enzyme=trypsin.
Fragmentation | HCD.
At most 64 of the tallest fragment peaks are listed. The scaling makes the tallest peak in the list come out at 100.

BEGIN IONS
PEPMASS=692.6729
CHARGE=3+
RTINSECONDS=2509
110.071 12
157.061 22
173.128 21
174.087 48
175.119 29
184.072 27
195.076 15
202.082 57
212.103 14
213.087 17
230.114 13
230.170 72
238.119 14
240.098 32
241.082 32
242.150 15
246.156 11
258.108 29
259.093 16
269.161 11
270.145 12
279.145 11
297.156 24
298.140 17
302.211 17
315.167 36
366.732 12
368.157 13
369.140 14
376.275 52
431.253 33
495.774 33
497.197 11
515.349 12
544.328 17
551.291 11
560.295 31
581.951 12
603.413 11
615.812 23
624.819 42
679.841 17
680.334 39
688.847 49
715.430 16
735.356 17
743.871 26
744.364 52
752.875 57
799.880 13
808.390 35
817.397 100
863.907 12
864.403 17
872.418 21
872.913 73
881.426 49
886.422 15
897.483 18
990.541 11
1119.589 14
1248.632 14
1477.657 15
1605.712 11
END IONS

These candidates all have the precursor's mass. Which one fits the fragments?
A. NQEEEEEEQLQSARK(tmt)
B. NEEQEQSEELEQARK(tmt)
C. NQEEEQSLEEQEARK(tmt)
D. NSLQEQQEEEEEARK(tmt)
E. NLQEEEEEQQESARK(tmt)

Candidate D: NSLQEQQEEEEEARK(tmt). Matched fragment ions of the b and y series: 3 for A, 3 for B, 4 for C, 17 for D and 3 for E.

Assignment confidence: secure, 99%
Ion assignments: 174.087 a2 | 184.072 b2-H2O | 202.082 b2 | 230.114 internal QE-CO | 230.170 whole tag | 240.098 internal QE-H2O | 241.082 internal EE-H2O | 242.150 internal LQ | 258.108 internal QE | 259.093 internal EE | 297.156 b3-H2O | 298.140 b3-NH3 | 302.211 y3²⁺ | 315.167 b3 | 366.732 y4²⁺ | 376.275 y1 | 431.253 y5²⁺ | 495.774 y6²⁺ | 515.349 y2-NH3 | 551.291 y7-H2O²⁺ | 560.295 y7²⁺ | 603.413 y3 | 615.812 y8-H2O²⁺ | 624.819 y8²⁺ | 679.841 y9-H2O²⁺ | 680.334 y9-NH3²⁺ | 688.847 y9²⁺ | 715.430 y4-NH3 | 743.871 y10-H2O²⁺ | 744.364 y10-NH3²⁺ | 752.875 y10²⁺ | 808.390 y11-H2O²⁺ | 817.397 y11²⁺ | 872.418 y12-H2O²⁺ | 872.913 y12-NH3²⁺ | 881.426 y12²⁺ | 990.541 y6 | 1119.589 y7 | 1248.632 y8